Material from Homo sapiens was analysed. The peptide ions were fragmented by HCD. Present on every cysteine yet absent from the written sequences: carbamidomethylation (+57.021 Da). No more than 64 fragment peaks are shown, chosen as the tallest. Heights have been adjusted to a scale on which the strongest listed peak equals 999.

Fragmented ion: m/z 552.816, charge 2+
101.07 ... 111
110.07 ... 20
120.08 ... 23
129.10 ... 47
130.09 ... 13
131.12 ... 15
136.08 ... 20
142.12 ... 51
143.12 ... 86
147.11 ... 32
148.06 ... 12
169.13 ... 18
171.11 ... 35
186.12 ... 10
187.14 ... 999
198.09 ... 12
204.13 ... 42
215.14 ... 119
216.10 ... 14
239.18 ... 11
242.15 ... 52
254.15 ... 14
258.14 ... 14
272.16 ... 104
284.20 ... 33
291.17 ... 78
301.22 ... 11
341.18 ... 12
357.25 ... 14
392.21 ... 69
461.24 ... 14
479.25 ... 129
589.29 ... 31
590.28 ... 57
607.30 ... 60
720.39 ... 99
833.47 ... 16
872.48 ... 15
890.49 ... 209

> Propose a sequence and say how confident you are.
TIGLLQSTSGK (99%)

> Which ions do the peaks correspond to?
101.07 [imm. Q] | 129.10 [y(1)-H2O] | 130.09 [y(1)-NH3] | 143.12 [int. IG-CO] | 147.11 [y(1)] | 171.11 [int. IG] | 186.12 [y(2)-H2O] | 187.14 [a(2)] | 198.09 [int. QS-H2O] | 204.13 [y(2)] | 215.14 [b(2)] | 216.10 [int. QS] | 242.15 [int. LQ] | 254.15 [b(3)-H2O] | 272.16 [b(3)] | 284.20 [int. IGL] | 291.17 [y(3)] | 392.21 [y(4)] | 461.24 [y(5)-H2O] | 479.25 [y(5)] | 589.29 [y(6)-H2O] | 590.28 [y(6)-NH3] | 607.30 [y(6)] | 720.39 [y(7)] | 833.47 [y(8)] | 872.48 [y(9)-H2O] | 890.49 [y(9)]

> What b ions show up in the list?
b2 and b3.

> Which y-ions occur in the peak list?
y1, y2, y3, y4, y5, y6, y7, y8 and y9.